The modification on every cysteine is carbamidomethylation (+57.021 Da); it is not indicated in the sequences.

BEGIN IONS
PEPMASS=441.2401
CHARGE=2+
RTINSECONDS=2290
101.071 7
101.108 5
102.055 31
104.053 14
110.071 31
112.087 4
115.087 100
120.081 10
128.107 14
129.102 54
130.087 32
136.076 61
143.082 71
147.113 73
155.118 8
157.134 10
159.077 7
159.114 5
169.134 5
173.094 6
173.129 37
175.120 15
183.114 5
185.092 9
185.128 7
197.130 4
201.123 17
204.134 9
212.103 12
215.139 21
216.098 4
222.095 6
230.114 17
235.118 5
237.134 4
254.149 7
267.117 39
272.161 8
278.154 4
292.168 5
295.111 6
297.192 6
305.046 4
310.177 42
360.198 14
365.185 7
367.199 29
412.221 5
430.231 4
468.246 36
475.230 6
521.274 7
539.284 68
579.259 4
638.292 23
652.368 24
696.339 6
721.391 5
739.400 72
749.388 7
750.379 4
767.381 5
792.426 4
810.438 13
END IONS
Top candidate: AASLATGYK
P(correct): 99%
Calculated monoisotopic mass: 880.4654 Da | Intensity explained: 70% | Bonds covered: 8 of 8 | From protein: Hypoxia up-regulated protein 1 (101746297, A0A1L6UW57) | Protein positions: 413-421 | Protein's organism: Bombyx mori | Neutral mass: 880.466 Da | Order taken from the database: none
Assigned peaks:
y1 +K 147.113
y2 +Y 310.177
y3 +G 367.199
y4 +T 468.246
y5 +A 539.284
y6 +L 652.368
y7 +S 739.400
y8 +A 810.438
b2 +AA 143.082
b3 +S 230.114
y1-18 129.102
y1-17 130.087
y2-18 292.168
y5-18 521.274
y7-18 721.391
y8-18 792.426
b3-18 212.103
a2 115.087
int LA-28 157.134
int AS 159.077
int AT 173.094
int SL-28 173.129
int SL-18 183.114
int LA 185.128
int SL 201.123
int ASL-18 254.149
int ASL 272.161
K immonium 101.108
Y immonium 136.076

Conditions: The sample was obtained from Bombyx mori. enzyme=trypsin. Instrument: Orbitrap Exploris 480 (fragmentation by HCD).